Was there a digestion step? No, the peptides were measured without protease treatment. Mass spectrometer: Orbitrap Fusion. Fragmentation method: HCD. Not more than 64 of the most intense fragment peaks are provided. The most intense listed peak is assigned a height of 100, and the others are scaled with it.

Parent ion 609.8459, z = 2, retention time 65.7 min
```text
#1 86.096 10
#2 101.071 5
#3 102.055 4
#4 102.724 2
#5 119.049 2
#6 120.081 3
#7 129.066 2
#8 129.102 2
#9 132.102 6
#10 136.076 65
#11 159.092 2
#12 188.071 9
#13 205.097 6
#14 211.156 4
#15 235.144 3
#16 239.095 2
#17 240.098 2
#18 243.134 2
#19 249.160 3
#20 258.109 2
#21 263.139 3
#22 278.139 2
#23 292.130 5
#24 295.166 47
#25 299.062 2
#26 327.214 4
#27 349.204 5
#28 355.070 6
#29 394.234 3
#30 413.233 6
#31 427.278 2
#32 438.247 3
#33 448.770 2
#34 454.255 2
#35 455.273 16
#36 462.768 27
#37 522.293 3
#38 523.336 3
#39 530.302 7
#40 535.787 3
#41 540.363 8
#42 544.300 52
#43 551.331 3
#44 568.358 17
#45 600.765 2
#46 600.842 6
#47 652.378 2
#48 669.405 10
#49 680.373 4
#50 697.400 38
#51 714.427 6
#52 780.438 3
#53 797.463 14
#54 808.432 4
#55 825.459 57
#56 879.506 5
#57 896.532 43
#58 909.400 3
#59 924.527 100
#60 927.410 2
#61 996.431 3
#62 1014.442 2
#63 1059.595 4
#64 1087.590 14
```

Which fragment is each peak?
86.10 imm(L/I) | 101.07 imm(Q) | 102.06 imm(E) | 132.10 y1 | 136.08 imm(Y) | 235.14 int. VY-CO | 240.10 int. EQ-H2O | 243.13 int. LE | 258.11 int. EQ | 263.14 int. VY | 295.17 y2 | 327.21 b3 | 349.20 b6(2+) | 394.23 y3 | 413.23 b7(2+) | 427.28 a4 | 438.25 b4-NH3 | 454.26 b8-NH3(2+) | 455.27 b4 | 462.77 b8(2+) | 522.29 y4 | 535.79 b9-NH3(2+) | 540.36 a5 | 544.30 b9(2+) | 551.33 b5-NH3 | 568.36 b5 | 600.84 precursor-H2O(2+) | 669.41 a6 | 680.37 b6-NH3 | 697.40 b6 | 797.46 a7 | 808.43 b7-NH3 | 825.46 b7 | 896.53 a8 | 924.53 b8 | 1059.60 a9 | 1087.59 b9

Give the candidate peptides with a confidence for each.
RVAQLEQVYI [99%]

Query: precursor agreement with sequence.
m/z calculated: 609.8457. Resulting error: +0.3 ppm.

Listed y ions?
y1, y2, y3 and y4.

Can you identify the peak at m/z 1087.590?
The m/z 1087.590 peak is b9, meaning the first 9 residues (RVAQLEQVY), charge 1+.